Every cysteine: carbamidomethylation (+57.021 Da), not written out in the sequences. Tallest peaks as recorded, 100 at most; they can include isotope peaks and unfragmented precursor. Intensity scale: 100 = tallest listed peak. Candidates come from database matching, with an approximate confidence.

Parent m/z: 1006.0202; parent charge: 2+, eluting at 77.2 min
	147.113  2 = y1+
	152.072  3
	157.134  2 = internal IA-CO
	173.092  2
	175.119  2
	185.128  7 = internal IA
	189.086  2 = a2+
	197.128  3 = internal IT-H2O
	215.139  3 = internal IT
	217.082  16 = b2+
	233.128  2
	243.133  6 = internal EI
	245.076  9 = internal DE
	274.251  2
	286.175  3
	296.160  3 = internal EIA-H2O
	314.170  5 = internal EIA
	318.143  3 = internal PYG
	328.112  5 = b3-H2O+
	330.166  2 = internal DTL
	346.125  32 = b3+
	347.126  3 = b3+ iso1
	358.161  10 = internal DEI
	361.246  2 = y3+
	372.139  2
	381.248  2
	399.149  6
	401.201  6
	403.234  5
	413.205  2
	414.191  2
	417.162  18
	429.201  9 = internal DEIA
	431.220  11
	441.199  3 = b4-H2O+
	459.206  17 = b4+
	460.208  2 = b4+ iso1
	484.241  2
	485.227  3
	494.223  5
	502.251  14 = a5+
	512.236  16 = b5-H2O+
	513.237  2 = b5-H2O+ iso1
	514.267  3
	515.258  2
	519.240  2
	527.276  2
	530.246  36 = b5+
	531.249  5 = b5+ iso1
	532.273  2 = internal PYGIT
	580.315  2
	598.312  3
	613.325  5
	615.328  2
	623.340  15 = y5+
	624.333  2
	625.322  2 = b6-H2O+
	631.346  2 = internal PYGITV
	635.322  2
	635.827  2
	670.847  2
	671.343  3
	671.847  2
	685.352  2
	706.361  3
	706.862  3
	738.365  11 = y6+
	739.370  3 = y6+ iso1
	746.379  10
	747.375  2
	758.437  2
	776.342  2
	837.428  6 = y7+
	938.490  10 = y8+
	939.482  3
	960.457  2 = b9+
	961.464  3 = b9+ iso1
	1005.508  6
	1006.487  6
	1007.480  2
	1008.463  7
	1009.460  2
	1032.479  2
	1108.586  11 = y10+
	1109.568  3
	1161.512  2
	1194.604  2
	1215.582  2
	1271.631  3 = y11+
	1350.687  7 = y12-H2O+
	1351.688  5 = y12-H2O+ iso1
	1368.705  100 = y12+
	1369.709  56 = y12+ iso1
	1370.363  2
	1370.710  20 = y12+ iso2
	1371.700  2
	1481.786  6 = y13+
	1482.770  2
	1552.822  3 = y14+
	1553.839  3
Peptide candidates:
1. TDEIAIPYGITVDFDTLK (99%)
Chemical formula: C92H143N19O31 | Theoretical neutral mass: 2010.0197 Da | Error: +3.0 ppm | Intensity explained: 73% | Cleavages seen: 14 of 17 | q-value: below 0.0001 | Organism: Drosophila melanogaster | Neutral mass: 2010.026 Da | Residues whose order the peaks leave open: T1-D2, F14-D15, T16-L17

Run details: organism=Drosophila melanogaster. Proteins were digested with trypsin. Instrument: Q Exactive HF (fragmentation by HCD).